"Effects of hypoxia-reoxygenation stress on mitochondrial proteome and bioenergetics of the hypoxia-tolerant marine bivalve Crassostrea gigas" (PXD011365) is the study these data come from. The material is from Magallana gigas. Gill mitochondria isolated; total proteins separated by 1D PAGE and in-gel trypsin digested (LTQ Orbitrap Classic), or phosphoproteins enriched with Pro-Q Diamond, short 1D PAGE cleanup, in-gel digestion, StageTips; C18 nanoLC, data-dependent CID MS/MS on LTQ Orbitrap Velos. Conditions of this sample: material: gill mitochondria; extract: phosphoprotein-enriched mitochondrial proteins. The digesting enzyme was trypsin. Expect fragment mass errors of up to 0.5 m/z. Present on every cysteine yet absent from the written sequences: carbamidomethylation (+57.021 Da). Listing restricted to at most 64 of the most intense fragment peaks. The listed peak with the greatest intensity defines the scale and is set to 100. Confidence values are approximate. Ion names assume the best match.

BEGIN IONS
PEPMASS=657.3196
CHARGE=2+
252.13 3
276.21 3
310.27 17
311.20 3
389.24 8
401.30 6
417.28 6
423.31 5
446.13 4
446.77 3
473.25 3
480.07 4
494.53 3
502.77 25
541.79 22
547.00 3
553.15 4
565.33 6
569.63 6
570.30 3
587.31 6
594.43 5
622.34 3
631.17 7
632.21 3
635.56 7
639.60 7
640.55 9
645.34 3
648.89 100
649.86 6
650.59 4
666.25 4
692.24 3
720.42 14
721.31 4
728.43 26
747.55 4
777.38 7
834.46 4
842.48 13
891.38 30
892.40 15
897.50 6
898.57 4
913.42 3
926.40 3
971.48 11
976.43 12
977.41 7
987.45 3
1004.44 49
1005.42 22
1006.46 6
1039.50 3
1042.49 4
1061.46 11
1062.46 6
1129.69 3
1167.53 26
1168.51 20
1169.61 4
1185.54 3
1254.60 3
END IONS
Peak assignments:
310.27  y2 +YK
423.31  y3 +L
594.43  y5 +GN
897.50  y8 +TMA
417.28  b3 +RME
720.42  b6 +TMA
777.38  b7 +G
891.38  b8 +N
1004.44  b9 +L
502.77  b9^2
1167.53  b10 +Y
631.17  b5-H2O
987.45  b9-NH3
389.24  a3
976.43  a9
721.31  b6 13C
892.40  b8 13C
898.57  y8 13C
1005.42  b9 13C
1168.51  b10 13C
Plausible peptides:
1. RMETMAGNLYK (almost certain)
Chemical formula: C55H92N16O17S2
Intensity explained: 45%
Cleavages seen: 6 of 10
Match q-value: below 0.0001
Precursor neutral mass: 1312.625 Da
Residues the ladder does not order: R1-E3, T4-A6